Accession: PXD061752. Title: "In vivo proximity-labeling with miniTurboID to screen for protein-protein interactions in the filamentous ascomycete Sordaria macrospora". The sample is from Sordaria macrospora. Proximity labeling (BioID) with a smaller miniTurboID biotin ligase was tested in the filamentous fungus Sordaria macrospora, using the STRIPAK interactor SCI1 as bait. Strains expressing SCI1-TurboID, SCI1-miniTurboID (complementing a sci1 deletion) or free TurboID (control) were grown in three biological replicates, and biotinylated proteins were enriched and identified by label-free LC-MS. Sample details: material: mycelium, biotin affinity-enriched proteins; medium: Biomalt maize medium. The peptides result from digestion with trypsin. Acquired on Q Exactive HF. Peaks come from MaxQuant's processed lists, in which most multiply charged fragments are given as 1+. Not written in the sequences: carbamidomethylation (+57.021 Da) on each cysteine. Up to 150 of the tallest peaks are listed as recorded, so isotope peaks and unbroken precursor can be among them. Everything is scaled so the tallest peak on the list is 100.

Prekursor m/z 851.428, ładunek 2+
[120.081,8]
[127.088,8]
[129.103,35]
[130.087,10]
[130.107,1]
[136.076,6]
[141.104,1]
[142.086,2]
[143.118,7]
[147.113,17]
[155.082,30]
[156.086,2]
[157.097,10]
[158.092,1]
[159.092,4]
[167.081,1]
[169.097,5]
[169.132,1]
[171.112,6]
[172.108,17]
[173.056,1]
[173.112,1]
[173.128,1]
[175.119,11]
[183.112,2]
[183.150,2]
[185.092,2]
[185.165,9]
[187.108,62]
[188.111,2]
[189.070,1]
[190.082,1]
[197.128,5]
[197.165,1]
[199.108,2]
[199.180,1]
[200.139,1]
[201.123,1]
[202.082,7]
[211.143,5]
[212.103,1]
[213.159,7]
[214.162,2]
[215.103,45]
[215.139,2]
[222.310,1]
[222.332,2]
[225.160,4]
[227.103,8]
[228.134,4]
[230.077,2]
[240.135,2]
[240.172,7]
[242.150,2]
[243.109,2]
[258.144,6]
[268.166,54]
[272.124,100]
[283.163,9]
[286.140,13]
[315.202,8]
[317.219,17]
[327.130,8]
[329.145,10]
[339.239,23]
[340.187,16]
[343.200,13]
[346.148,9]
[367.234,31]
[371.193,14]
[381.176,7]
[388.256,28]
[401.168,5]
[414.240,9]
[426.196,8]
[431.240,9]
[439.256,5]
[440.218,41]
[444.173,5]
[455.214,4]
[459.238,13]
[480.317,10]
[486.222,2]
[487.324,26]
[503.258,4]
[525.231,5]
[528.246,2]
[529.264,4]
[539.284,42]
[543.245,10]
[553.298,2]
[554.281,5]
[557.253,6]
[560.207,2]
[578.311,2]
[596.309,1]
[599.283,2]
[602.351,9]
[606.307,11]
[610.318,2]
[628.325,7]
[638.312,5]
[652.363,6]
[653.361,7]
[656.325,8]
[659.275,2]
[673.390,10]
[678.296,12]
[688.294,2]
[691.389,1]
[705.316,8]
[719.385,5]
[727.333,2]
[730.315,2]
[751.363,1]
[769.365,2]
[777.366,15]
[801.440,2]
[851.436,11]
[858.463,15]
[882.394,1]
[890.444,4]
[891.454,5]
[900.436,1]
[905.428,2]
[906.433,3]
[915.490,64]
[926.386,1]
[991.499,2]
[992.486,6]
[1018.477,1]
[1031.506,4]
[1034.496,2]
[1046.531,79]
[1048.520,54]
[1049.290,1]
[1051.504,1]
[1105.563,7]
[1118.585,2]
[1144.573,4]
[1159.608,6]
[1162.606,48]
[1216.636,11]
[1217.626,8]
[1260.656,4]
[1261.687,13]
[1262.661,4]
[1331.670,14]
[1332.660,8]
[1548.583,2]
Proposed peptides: {"DVGVDGIMGGQADVAGLK": "firm"}
Modified residues: none | Explained intensity: 45% | Backbone bonds with an ion: 15 of 17 | Protein: histidine kinase (SMACR_00616, A0A8S8ZHC5) | Organism: Sordaria macrospora | Neutral mass: 1700.841 Da
Identified fragments: 147.113 y1+; 317.219 y3+; 388.256 y4+; 487.324 y5+; 602.351 y6+; 673.390 y7+; 801.440 y8+; 858.463 y9+; 915.490 y10+; 1046.531 y11+; 1159.608 y12+; 1216.636 y13+; 1331.670 y14+; 215.103 b2+; 272.124 b3+; 371.193 b4+; 486.222 b5+; 543.245 b6+; 656.325 b7+; 129.103 y1-H2O+; 130.087 y1-NH3+; 525.231 b6-H2O+; 638.312 b7-H2O+; 187.108 a2+; 343.200 a4+; 143.118 internal-GI-CO; 157.097 internal-VG; 171.112 internal-GI; 173.056 internal-DG; 189.070 internal-MG; 228.134 internal-VAG; 242.150 internal-AGL; 243.109 internal-GGQ; 286.140 internal-DGI; 329.145 internal-GVDG; 130.107 y1-H2O+ iso1; 188.111 a2+ iso1